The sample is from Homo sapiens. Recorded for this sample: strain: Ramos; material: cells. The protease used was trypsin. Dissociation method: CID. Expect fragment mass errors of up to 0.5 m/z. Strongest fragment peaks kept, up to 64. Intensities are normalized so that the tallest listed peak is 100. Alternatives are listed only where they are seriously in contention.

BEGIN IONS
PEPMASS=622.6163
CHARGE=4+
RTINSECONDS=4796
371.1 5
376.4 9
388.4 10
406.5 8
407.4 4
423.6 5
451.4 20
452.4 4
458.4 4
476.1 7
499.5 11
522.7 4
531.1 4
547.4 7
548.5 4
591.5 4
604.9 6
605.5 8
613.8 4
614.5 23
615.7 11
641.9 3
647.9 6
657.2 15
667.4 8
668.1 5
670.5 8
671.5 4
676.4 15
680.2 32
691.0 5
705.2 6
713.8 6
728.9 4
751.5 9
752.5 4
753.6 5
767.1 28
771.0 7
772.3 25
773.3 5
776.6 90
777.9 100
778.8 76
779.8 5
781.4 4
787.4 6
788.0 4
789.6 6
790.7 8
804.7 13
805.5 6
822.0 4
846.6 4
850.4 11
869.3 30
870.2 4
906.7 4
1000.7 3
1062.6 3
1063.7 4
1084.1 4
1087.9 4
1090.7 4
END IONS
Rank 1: [TMTpro]-IEELGSELK[TMTpro]EHYK[TMTpro]
Probability: 0.99
Competing matches: nothing close
Mods: a TMTpro tag on the N-terminus, a TMTpro tag on K9 and a TMTpro tag on K13; Chemical formula: C94[13C]21H186N20[15N]6O33; Error: +6.4 ppm; Bonds covered: 11 of 12; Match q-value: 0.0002; Source protein: DNA polymerase alpha subunit B (POLA2, Q14181); Residues: 224-236; Species: Homo sapiens
Fragment annotation: 376.4 (y3 2+), 451.4 (y1), 452.4 (y1 isotope), 547.4 (b2), 614.5 (y2), 657.2 (y5 2+), 676.4 (b3), 680.2 (b12 3+), 751.5 (y3), 752.5 (y3 isotope), 777.9 (y7 2+), 789.6 (b4), 804.7 (b9 2+), 846.6 (b5), 850.4 (y9 2+), 869.3 (b10 2+), 906.7 (y10 2+), 1062.6 (b7)